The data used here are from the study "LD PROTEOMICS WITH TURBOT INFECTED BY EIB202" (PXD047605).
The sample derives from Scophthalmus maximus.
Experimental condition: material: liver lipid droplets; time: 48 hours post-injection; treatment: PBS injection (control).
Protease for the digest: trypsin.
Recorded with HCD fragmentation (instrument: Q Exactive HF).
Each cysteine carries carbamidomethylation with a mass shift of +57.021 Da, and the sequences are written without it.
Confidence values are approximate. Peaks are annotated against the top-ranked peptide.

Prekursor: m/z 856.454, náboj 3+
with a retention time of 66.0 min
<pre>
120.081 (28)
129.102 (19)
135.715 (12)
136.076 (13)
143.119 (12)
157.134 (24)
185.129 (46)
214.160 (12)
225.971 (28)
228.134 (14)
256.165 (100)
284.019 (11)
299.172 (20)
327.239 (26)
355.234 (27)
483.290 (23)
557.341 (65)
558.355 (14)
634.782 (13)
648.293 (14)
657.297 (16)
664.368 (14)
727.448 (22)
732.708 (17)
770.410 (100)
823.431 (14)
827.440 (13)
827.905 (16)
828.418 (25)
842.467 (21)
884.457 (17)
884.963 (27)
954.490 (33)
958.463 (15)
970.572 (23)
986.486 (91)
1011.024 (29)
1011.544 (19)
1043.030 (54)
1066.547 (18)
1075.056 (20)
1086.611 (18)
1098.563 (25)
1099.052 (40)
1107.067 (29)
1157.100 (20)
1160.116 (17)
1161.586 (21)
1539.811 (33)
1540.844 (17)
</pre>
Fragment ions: 557.341 is y5, 727.448 is y7 +GI, 842.467 is y8 +D, 970.572 is y9 +K, 664.368 is y12^2+ +EID, 1539.811 is y14 +PD, 770.410 is y14^2+, 827.905 is y15^2+ +D, 884.457 is y16^2+ +L, 986.486 is y18^2+ +GM(+15.99), 1043.030 is y19^2+ +L, 1107.067 is y20^2+ +Q, 185.129 is b2 +AL, 256.165 is b3 +A, 355.234 is b4 +V, 483.290 is b5 +Q, 1161.586 is b22^2+, 954.490 is y18-CH4SO^2+, 1075.056 is y20-CH4SO^2+, 1098.563 is y20-NH3^2+, 157.134 is a2, 327.239 is a4, 228.134 is internal VQ, 299.172 is internal AVQ, 884.963 is y16^2+ isotope
Candidates:
1) ALAVQLGM(+15.99)LDPDEIDKDGIPLTAR, probability 99%
Monoisotopic mass: 2566.3313 Da
Matched intensity: 66%
Bonds covered: 14 of 23
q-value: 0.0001
Observed mass: 2566.340 Da
Residues the ladder does not order: A1-L2, G7-M8, P11-D12, E13-D15, G18-I19, P20-T22, A23-R24